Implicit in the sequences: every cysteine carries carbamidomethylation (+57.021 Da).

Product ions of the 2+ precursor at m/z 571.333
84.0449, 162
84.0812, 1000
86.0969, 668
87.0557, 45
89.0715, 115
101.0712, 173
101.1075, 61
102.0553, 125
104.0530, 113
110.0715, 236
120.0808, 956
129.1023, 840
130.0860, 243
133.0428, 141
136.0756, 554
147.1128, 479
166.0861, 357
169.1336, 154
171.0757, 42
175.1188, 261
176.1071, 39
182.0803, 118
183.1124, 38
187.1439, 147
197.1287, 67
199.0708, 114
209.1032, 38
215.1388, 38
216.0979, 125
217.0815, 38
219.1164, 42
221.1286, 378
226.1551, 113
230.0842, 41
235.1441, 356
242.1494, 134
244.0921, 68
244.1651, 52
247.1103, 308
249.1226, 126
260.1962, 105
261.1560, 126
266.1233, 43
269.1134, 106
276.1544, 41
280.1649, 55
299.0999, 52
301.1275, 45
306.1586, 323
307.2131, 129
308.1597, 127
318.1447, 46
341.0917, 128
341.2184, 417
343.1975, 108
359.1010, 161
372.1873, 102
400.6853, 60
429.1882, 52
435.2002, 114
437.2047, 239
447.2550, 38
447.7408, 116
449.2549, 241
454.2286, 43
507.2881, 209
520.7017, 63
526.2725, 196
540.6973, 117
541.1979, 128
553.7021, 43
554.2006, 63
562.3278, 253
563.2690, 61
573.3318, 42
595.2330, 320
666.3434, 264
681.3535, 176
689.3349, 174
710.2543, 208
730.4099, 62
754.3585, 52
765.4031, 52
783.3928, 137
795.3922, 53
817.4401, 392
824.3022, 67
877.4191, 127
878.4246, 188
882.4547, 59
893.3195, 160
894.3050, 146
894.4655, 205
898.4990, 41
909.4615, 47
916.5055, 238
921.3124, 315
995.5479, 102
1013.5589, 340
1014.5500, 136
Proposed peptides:
1) KPVSGAQDVLK 0.99
Modifications: none
Intensity explained: 36%
Source protein: Phosphoglycolate phosphatase (NEZAVI_LOCUS1243, A0A9P0E9S3)
Species: Nezara viridula
Measured neutral mass: 1140.651 Da
Order taken from the database: A6-D8
Labelled peaks: 147.1128 -> y1+; 260.1962 -> y2+; 730.4099 -> y7+; 817.4401 -> y8+; 916.5055 -> y9+; 1013.5589 -> y10+; 507.2881 -> y10++; 226.1551 -> b2+; 235.1441 -> b5++; 783.3928 -> b8+; 882.4547 -> b9+; 995.5479 -> b10+; 129.1023 -> y1-H2O+; 130.0860 -> y1-NH3+; 898.4990 -> y9-H2O+; 307.2131 -> b3-H2O+; 101.1075 -> a1+; 562.3278 -> p-H2O++; 216.0979 -> SGA internal; 84.0449 -> immonium Q-NH3; 84.0812 -> immonium K-NH3; 86.0969 -> immonium L/I; 101.0712 -> immonium Q

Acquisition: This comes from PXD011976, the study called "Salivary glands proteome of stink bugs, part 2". organism=Nezara viridula. Sample conditions: material: salivary glands; sex and stage: mature female; extract: soluble protein extract, trypsin digest. The protein sample was treated with trypsin for digestion. These spectra were measured on Q Exactive Plus.